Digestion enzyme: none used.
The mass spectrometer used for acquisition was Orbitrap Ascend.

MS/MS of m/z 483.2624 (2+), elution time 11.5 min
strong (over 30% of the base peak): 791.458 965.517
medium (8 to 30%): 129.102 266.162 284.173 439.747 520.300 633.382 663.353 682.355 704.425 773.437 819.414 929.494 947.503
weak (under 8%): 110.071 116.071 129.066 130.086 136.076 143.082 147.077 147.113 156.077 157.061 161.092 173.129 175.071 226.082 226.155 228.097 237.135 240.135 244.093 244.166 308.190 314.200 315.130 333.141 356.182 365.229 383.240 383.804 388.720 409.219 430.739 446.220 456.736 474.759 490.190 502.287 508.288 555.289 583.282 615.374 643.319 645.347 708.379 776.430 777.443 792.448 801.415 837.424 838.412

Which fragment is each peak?
* 110.071 = imm(H)
* 129.102 = y(1)-H2O
* 130.086 = y(1)-NH3
* 147.077 = a(2)
* 147.113 = y(1)
* 157.061 = b(2)-H2O
* 175.071 = b(2)
* 237.135 = internal HV
* 244.093 = b(3)-H2O
* 266.162 = y(2)-H2O
* 284.173 = y(2)
* 315.130 = b(4)-H2O
* 333.141 = b(4)
* 365.229 = y(3)-H2O
* 383.240 = y(3)
* 409.219 = internal SALH
* 430.739 = y(8)-H2O++
* 439.747 = y(8)++
* 446.220 = b(5)
* 502.287 = y(4)-H2O
* 520.300 = y(4)
* 555.289 = a(6)
* 583.282 = b(6)
* 633.382 = y(5)
* 682.355 = b(7)
* 704.425 = y(6)
* 773.437 = y(7)-H2O
* 791.458 = y(7)
* 819.414 = b(8)
* 965.517 = precursor

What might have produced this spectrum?
SSSALHVHK
Estimated probability: 99%

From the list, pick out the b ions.
b2, b4, b5, b6, b7 and b8.

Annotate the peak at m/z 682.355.
The peak at m/z 682.355 belongs to b(7), i.e. the first 7 residues (SSSALHV), charge 1+.